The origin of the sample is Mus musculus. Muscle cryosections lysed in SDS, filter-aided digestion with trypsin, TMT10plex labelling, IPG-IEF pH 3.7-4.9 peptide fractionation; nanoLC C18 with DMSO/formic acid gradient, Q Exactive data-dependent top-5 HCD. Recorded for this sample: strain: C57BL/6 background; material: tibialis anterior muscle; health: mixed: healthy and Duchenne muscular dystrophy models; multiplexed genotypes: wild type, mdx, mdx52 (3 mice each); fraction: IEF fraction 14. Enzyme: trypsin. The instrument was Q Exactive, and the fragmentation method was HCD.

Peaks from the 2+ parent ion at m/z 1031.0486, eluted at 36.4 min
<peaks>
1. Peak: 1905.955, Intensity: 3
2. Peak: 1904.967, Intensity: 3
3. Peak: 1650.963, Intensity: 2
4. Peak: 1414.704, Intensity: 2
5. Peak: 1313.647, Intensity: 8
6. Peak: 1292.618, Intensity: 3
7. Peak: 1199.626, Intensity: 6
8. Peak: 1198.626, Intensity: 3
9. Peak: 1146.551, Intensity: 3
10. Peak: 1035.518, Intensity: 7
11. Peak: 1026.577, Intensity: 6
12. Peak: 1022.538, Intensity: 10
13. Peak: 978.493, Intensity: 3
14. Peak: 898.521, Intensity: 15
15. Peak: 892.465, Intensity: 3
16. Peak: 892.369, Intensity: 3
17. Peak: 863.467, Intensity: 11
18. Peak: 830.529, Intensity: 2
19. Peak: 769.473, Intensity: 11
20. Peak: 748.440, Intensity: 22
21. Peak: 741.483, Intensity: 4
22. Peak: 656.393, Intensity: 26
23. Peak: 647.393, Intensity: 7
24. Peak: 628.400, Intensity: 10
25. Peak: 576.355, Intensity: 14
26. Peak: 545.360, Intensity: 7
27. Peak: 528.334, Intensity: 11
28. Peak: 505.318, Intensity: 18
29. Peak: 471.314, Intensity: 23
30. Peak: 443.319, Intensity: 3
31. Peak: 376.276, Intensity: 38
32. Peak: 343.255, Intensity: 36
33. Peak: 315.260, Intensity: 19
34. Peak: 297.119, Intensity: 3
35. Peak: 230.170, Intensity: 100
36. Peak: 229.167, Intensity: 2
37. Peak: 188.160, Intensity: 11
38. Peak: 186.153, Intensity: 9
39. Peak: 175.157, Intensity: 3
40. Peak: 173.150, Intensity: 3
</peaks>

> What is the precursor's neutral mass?
2060.083 Da [(m/z − 1.00728) × 2].

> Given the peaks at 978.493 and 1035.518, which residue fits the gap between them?
The step is 57.025; glycine (G) has residue mass 57.021 and matches it.

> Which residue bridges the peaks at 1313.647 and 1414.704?
The separation is 101.057, consistent with threonine (T) at residue mass 101.048.

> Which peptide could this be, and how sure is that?
[TMT6plex]-LQGQLEQGDDTAAEK[TMT6plex] (secure, 99%)

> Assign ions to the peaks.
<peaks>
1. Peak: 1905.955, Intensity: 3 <unknown>
2. Peak: 1904.967, Intensity: 3 <unknown>
3. Peak: 1650.963, Intensity: 2 <unknown>
4. Peak: 1414.704, Intensity: 2 <b11>
5. Peak: 1313.647, Intensity: 8 <b10>
6. Peak: 1292.618, Intensity: 3 <y10>
7. Peak: 1199.626, Intensity: 6 <unknown>
8. Peak: 1198.626, Intensity: 3 <b9>
9. Peak: 1146.551, Intensity: 3 <y9-NH3>
10. Peak: 1035.518, Intensity: 7 <y8>
11. Peak: 1026.577, Intensity: 6 <b7>
12. Peak: 1022.538, Intensity: 10 <p-NH3++>
13. Peak: 978.493, Intensity: 3 <y7>
14. Peak: 898.521, Intensity: 15 <b6>
15. Peak: 892.465, Intensity: 3 <unknown>
16. Peak: 892.369, Intensity: 3 <unknown>
17. Peak: 863.467, Intensity: 11 <y6>
18. Peak: 830.529, Intensity: 2 <unknown>
19. Peak: 769.473, Intensity: 11 <b5>
20. Peak: 748.440, Intensity: 22 <y5>
21. Peak: 741.483, Intensity: 4 <a5>
22. Peak: 656.393, Intensity: 26 <b4>
23. Peak: 647.393, Intensity: 7 <y4>
24. Peak: 628.400, Intensity: 10 <a4>
25. Peak: 576.355, Intensity: 14 <y3>
26. Peak: 545.360, Intensity: 7 <unknown>
27. Peak: 528.334, Intensity: 11 <b3>
28. Peak: 505.318, Intensity: 18 <y2>
29. Peak: 471.314, Intensity: 23 <b2>
30. Peak: 443.319, Intensity: 3 <a2>
31. Peak: 376.276, Intensity: 38 <y1>
32. Peak: 343.255, Intensity: 36 <b1>
33. Peak: 315.260, Intensity: 19 <a1>
34. Peak: 297.119, Intensity: 3 <unknown>
35. Peak: 230.170, Intensity: 100 <cleaved tag>
36. Peak: 229.167, Intensity: 2 <unknown>
37. Peak: 188.160, Intensity: 11 <unknown>
38. Peak: 186.153, Intensity: 9 <unknown>
39. Peak: 175.157, Intensity: 3 <unknown>
40. Peak: 173.150, Intensity: 3 <unknown>
</peaks>

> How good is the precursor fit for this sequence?
The expected m/z is 1031.0469, making the error +1.7 ppm.

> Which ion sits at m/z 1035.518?
Ion y8 is the peak at m/z 1035.518: the last 8 residues (GDDTAAEK), charge 1+.

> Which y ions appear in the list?
y1, y2, y3, y4, y5, y6, y7, y8 and y10.

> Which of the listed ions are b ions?
b1, b2, b3, b4, b5, b6, b7, b9, b10 and b11.